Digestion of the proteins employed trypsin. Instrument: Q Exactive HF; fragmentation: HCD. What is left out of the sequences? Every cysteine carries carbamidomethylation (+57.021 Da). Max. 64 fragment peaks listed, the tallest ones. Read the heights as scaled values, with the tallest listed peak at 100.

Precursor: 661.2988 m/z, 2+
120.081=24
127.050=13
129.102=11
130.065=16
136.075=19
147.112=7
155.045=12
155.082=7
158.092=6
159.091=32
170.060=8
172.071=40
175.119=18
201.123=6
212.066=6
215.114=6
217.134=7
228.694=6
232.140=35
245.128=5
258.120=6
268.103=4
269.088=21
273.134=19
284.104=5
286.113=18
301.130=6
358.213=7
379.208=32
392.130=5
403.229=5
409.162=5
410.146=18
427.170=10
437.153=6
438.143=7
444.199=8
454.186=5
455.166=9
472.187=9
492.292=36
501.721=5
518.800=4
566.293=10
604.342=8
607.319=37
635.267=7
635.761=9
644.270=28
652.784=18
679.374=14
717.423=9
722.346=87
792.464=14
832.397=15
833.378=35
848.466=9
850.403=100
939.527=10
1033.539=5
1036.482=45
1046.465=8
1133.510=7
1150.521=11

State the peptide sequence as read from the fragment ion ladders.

The precursor ion (m/z 661.2988, charge 2+) has a neutral mass of 1320.583 Da.

Here is the y series, read from the C-terminus and starting from water plus a proton (19.018):
y1 175.119: +156.101 = R
y2 232.140: +57.021 = G
y3 379.208: +147.068 = F
y4 492.292: +113.084 = L/I
y5 607.319: +115.027 = D
y6 722.346: +115.027 = D
y7 850.403: +128.057 = Q
y8 1036.482: +186.079 = W
y9 1150.521: +114.039 = N
Between the last y ion and the whole peptide (MH+): 171.07 = possibly G + N

Starting from a proton (1.007), the b series reads from the N-terminus:
b2 172.071: +171.064 = possibly G + N
b3 286.113: +114.042 = N

These steps get as far as [171.064]NWQDDLFGR, leaving the gaps open. Any L could be I.

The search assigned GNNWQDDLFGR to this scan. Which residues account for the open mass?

171.064 Da is GN, whose residues add up to 171.064.
Calculated mass 1320.585 Da; observed 1320.583 Da.

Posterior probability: 99%
Peak annotations: 120.081 (immonium F); 155.045 (b2-NH3); 158.092 (y1-NH3); 159.091 (immonium W); 172.071 (b2); 175.119 (y1); 215.114 (y2-NH3); 232.140 (y2); 258.120 (a3); 268.103 (b3-H2O); 269.088 (b3-NH3); 273.134 (internal-NW-CO); 286.113 (b3); 301.130 (internal-NW); 379.208 (y3); 454.186 (b4-H2O); 455.166 (b4-NH3); 492.292 (y4); 607.319 (y5); 652.784 (precursor-NH3^2); 722.346 (y6); 832.397 (y7-H2O); 833.378 (y7-NH3); 850.403 (y7); 1036.482 (y8); 1150.521 (y9)